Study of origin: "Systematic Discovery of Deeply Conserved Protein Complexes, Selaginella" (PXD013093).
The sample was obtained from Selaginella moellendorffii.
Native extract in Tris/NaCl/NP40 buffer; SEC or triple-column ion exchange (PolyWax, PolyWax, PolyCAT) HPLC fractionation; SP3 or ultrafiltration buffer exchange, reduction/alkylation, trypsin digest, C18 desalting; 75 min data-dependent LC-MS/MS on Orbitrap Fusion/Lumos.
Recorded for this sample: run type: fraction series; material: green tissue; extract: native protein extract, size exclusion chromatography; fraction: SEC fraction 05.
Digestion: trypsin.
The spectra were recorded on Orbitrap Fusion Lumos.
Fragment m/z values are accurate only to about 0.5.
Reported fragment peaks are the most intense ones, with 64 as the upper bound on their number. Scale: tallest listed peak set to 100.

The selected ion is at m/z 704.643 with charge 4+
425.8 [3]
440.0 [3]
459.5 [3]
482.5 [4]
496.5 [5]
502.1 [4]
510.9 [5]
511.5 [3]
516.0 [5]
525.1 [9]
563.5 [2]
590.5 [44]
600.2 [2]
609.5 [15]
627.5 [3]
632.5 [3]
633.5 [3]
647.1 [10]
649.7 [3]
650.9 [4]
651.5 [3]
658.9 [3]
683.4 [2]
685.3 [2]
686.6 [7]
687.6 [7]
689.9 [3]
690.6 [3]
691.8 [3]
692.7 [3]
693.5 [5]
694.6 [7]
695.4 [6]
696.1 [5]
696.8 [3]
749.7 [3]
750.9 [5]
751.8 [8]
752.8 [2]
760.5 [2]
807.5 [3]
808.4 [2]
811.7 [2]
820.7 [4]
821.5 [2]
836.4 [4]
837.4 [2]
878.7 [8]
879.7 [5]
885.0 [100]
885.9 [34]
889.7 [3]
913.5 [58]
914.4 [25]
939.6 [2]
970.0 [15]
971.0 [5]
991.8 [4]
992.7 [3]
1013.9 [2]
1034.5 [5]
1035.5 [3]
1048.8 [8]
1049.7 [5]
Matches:
- THNPLSVELGPGILSNIFDGIQRPLK | 0.99
Mods: none; Matched intensity: 51%; Observed mass: 2814.543 Da; Order taken from the database: T1-E8, P11-K26
Marked peaks: b10^2 at 525.1, y16^3 at 590.5, y17^3 at 609.5, y18^3 at 647.1, y16^2 at 885.0, y17^2 at 913.5, y18^2 at 970.0, b10 at 1048.8, b10 13C at 1049.7